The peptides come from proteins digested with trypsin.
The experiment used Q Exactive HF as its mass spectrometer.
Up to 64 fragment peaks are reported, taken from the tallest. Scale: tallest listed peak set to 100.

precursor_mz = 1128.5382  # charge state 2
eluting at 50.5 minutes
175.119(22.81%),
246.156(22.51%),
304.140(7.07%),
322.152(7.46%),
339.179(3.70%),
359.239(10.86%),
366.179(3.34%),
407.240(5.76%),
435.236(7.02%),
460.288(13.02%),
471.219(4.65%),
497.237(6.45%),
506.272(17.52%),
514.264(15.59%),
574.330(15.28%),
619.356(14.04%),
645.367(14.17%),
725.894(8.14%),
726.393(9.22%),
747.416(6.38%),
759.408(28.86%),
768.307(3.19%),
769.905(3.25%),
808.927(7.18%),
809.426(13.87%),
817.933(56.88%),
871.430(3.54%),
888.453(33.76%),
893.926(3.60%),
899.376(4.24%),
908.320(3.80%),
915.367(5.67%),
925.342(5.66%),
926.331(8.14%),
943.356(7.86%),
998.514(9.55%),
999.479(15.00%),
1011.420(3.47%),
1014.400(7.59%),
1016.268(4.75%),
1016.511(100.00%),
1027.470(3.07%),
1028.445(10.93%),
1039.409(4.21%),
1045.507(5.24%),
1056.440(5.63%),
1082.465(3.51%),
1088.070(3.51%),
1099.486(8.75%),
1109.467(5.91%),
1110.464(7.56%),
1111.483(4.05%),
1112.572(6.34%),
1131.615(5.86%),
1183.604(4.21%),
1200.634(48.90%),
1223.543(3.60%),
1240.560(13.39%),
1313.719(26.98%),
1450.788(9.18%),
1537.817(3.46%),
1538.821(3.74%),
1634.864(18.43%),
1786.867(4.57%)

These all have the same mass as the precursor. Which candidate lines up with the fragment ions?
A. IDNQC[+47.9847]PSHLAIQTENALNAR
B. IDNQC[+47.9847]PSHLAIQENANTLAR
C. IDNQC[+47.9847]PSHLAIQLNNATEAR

IDNQC[+47.9847]PSHLAIQENANTLAR, candidate B. Matched b and y ions stand at 15 for A, 20 for B and 15 for C.

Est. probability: 0.90
Interpreted peaks: 175.12 -> y1 | 246.16 -> y2 | 304.14 -> internal-PSH-H2O | 322.15 -> internal-PSH | 359.24 -> y3 | 435.24 -> internal-PSHL | 460.29 -> y4 | 471.22 -> b4 | 506.27 -> internal-PSHLA | 574.33 -> y5 | 619.36 -> internal-PSHLAI | 645.37 -> y6 | 725.89 -> y13^2+ | 726.39 -> y13^2+ 13C | 759.41 -> y7 | 808.93 -> y15-H2O^2+ | 809.43 -> y15-NH3^2+ | 817.93 -> y15^2+ | 871.43 -> y8-NH3 | 888.45 -> y8 | 915.37 -> a8 | 925.34 -> b8-H2O | 926.33 -> b8-NH3 | 943.36 -> b8 | 999.48 -> y9-NH3 | 1016.51 -> y9 | 1028.45 -> a9 | 1039.41 -> b9-NH3 | 1056.44 -> b9 | 1109.47 -> b10-H2O | 1110.46 -> b10-H2O 13C | 1112.57 -> y10-NH3 | 1183.60 -> y11-NH3 | 1200.63 -> y11 | 1223.54 -> b11-NH3 | 1240.56 -> b11 | 1313.72 -> y12 | 1450.79 -> y13 | 1537.82 -> y14 | 1538.82 -> y14 13C | 1634.86 -> y15